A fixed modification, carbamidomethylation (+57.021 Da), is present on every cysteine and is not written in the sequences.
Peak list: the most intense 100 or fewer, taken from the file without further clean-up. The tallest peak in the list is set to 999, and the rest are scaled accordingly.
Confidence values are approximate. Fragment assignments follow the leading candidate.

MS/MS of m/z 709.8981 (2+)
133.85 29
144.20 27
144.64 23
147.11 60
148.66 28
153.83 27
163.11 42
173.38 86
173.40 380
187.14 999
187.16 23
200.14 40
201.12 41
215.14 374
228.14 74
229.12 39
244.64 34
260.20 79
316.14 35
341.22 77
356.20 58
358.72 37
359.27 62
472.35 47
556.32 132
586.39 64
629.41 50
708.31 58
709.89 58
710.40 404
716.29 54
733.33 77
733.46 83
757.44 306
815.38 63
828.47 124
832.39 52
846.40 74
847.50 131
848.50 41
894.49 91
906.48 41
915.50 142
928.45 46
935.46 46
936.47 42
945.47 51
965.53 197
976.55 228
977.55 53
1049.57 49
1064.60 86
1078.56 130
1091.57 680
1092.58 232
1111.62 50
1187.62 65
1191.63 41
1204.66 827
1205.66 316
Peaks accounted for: y1 +K = 147.11; y2 +I = 260.20; y3 +V = 359.27; y4 +L = 472.35; y5 +N = 586.39; y6 +F = 733.46; y7 +N = 847.50; y8 +E = 976.55; y9 +D = 1091.57; y10 +I = 1204.66; b2 +TI = 215.14; y6-NH3++ = 358.72; y10-NH3 = 1187.62; a2 = 187.14; internal-NL-CO = 200.14; internal-ID-CO = 201.12; internal-NL = 228.14; internal-ID = 229.12; y7 isotope = 848.50; y8 isotope = 977.55; y9 isotope = 1092.58; y10 isotope = 1205.66
Shortlist: {"TIIDENFNLVIK": "99%"}
Error: -0.0 ppm; Protein: cysteine-S-conjugate beta-lyase (patB, A0A0D8FX10); Precursor neutral mass: 1417.782 Da; Order not fixed by the main ion series: T1-I2
Apparently also in the isolation window: VANAVAHPSIVWR, charge 2, m/z 710.40; its peaks: y6 = 757.44; y7 = 894.49; y8 = 965.53; y9 = 1064.60

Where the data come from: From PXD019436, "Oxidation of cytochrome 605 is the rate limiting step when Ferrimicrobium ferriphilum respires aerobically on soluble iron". Sample: Ferrimicrobium acidiphilum DSM 19497. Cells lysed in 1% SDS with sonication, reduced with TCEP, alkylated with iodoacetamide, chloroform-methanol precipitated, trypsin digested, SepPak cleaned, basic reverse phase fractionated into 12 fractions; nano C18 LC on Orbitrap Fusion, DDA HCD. Sample conditions: run type: fraction series; strain: DSM 19497; material: cells; fraction: basic reverse phase fraction 12. Protein digestion was performed with trypsin. Spectra were acquired by HCD fragmentation; the instrument was Orbitrap Fusion.